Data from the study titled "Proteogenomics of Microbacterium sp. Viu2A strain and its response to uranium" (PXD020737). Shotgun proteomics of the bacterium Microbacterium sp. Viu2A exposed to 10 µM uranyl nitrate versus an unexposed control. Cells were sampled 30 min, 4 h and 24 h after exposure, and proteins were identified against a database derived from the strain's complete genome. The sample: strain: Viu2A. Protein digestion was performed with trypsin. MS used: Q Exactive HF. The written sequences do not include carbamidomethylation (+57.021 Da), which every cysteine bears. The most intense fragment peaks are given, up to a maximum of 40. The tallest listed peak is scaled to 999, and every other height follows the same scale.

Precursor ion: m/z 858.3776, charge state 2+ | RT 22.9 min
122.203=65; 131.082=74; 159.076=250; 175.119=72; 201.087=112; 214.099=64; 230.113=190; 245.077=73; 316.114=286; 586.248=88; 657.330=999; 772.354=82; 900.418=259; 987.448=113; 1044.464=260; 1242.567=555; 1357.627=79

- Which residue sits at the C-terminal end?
  Arginine, symbol R.

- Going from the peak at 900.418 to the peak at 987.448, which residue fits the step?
  The gap amounts to 87.030; the matching residue is serine (S) at residue mass 87.032.

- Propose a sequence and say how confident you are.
  SAAEDPTGSGADPEQQR, 0.99

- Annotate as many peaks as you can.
  131.082 [a2] | 159.076 [b2] | 175.119 [y1] | 201.087 [int(AE)] | 230.113 [b3] | 245.077 [int(ED)] | 316.114 [int(AED)] | 657.330 [y5] | 772.354 [y6] | 900.418 [y8] | 987.448 [y9] | 1044.464 [y10] | 1242.567 [y12]

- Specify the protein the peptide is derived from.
  Phosphoenolpyruvate carboxylase (ppc, A0A4Y4BB56, Microbacterium maritypicum), residues 864 to 880; it is shared, with other genes numbering 1.

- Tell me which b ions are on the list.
  b2 and b3.